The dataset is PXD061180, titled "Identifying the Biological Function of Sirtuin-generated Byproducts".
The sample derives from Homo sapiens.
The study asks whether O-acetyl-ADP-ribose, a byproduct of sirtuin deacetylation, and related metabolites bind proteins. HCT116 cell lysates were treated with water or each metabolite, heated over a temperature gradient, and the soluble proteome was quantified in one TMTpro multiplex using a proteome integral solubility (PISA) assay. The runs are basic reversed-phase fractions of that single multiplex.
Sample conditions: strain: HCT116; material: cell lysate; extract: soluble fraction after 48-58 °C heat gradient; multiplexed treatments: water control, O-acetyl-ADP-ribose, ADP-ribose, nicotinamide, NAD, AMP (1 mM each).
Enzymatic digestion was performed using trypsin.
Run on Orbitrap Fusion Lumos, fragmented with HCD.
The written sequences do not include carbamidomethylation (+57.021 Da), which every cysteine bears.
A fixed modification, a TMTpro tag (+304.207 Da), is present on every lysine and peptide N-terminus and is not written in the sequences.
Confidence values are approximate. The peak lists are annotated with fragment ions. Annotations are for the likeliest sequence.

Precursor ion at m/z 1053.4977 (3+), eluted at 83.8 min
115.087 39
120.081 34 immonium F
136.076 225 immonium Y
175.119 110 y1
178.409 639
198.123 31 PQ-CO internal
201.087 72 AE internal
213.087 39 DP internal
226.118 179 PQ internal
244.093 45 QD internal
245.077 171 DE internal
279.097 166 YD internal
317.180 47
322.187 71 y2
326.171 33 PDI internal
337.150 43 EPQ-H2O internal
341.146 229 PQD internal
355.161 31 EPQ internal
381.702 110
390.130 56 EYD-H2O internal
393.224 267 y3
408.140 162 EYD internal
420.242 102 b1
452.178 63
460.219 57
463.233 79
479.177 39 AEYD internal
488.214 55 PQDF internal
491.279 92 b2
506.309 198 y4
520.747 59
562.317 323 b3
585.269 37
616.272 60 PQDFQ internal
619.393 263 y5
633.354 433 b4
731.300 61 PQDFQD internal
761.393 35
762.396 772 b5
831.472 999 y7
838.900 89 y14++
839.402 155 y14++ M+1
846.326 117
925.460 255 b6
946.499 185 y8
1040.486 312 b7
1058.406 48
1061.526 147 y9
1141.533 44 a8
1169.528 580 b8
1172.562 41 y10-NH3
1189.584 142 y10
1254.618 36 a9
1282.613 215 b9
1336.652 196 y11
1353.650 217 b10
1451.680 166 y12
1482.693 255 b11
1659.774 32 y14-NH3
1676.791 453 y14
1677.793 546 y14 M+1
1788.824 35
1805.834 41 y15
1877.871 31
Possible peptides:
#1 DAAAEYDELAEPQDFQDDPDIIAFR: 99%
PTMs: only the fixed ones | Molecular formula: C133[13C]7H205N31[15N]2O50 | Precursor error: +0.8 ppm | Bond coverage: 22 of 24 | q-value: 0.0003 | From protein: Dynactin subunit 4 (DCTN4, Q9UJW0) | Location: 371-395 | Order not fixed by the main ion series: P12-Q13, P19-D20